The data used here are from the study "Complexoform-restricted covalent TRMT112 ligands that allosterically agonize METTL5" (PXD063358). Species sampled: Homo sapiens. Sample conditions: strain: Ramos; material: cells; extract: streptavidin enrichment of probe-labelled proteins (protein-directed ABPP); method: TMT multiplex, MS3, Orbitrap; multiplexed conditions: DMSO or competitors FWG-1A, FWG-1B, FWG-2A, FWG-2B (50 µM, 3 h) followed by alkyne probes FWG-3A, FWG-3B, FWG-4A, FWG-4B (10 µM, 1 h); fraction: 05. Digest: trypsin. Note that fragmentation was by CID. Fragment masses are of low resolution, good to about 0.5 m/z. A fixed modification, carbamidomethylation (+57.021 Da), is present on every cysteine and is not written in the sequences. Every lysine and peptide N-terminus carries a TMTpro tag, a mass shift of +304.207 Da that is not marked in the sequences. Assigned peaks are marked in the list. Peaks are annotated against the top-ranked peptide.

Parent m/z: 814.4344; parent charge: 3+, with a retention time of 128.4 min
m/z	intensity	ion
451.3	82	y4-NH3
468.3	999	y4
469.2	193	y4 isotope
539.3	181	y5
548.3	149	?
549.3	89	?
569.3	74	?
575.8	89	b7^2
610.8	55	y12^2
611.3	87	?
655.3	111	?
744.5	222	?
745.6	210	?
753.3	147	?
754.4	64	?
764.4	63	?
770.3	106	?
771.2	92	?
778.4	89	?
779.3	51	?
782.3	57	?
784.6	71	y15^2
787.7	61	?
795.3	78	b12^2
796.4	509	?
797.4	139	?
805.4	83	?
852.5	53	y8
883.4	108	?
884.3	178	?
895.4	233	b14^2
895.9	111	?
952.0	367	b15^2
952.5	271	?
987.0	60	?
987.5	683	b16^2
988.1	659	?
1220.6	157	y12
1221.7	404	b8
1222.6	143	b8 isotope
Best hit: LVDELM[Oxidation]EAPGDVEALAPPVR (prob. 0.90)
PTMs: oxidation on M6; Elemental formula: C101[13C]7H178N24[15N]2O35S; Calculated mass: 2440.2844 Da; Observed mass: 2440.281 Da